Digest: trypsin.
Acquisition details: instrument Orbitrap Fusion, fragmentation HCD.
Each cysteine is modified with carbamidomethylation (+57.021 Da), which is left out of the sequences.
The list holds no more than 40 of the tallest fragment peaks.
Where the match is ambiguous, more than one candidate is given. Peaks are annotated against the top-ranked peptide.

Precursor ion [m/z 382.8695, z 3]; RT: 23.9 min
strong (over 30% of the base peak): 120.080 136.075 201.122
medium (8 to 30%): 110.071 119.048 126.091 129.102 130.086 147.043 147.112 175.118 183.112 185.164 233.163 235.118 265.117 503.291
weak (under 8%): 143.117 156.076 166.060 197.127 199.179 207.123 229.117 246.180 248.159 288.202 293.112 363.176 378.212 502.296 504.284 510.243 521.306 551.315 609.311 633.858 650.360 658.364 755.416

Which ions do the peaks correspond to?
110.071 → immonium H
120.080 → immonium F
129.102 → y1-H2O
130.086 → y1-NH3
136.075 → immonium Y
147.112 → y1
197.127 → y3 2+
201.122 → internal EV-CO
207.123 → internal PH-CO
229.117 → internal EV
235.118 → internal PH
246.180 → y2
265.117 → a2
293.112 → b2
363.176 → internal PHQ
378.212 → y6 2+
504.284 → y4-NH3
510.243 → internal PHQF
521.306 → y4
609.311 → internal PHQFV
658.364 → y5
755.416 → y6

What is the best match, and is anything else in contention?
* YEVPHQFVK (99%)

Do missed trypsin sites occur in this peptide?
None were missed.

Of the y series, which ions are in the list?
y1, y2, y3, y4, y5 and y6.